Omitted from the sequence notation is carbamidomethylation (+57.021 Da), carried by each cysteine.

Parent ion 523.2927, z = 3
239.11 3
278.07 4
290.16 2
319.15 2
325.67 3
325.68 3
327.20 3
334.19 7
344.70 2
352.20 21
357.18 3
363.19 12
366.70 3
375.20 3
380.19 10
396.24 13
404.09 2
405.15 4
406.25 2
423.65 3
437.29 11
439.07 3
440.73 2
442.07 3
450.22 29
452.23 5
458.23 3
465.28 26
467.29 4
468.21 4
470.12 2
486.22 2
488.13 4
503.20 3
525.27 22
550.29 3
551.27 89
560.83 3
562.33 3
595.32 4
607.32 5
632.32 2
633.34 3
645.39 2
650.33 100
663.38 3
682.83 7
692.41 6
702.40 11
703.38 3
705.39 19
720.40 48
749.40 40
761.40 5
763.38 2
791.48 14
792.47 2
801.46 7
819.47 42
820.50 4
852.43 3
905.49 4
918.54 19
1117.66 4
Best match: ITHLPTGVVVTSSEK
Estimated probability: 0.99
PTMs: none
Calculated mass: 1566.8617 Da
Precursor mass error: -3.5 ppm
Intensity explained: 74%
Cleavages seen: 10 of 14
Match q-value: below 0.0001
Organism: Caulobacter vibrioides
Neutral mass: 1566.856 Da
Peak identities:
239.11 3 internal TH
278.07 4 none
290.16 2 none
319.15 2 none
325.67 3 none
325.68 3 y6^2
327.20 3 none
334.19 7 b3-18
344.70 2 none
352.20 21 b3
357.18 3 none
363.19 12 y3
366.70 3 y7-17^2
375.20 3 y7^2
380.19 10 none
396.24 13 none
404.09 2 none
405.15 4 none
406.25 2 none
423.65 3 none
437.29 11 a4
439.07 3 none
440.73 2 none
442.07 3 none
450.22 29 y4
452.23 5 none
458.23 3 none
465.28 26 b4
467.29 4 none
468.21 4 none
470.12 2 none
486.22 2 none
488.13 4 none
503.20 3 none
525.27 22 none
550.29 3 none
551.27 89 y5
560.83 3 none
562.33 3 b5
595.32 4 none
607.32 5 none
632.32 2 y6-18
633.34 3 none
645.39 2 none
650.33 100 y6
663.38 3 b6
682.83 7 none
692.41 6 a7
702.40 11 b7-18
703.38 3 none
705.39 19 none
720.40 48 b7
749.40 40 y7
761.40 5 none
763.38 2 none
791.48 14 a8
792.47 2 none
801.46 7 b8-18
819.47 42 b8
820.50 4 none
852.43 3 none
905.49 4 y9
918.54 19 b9
1117.66 4 none

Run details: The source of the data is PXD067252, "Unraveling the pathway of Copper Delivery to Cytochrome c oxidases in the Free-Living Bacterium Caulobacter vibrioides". The sample comes from Caulobacter vibrioides NA1000. Conditions of this sample: strain: NA1000; material: whole cells. Protein digestion was performed with trypsin. MS used: timsTOF Pro.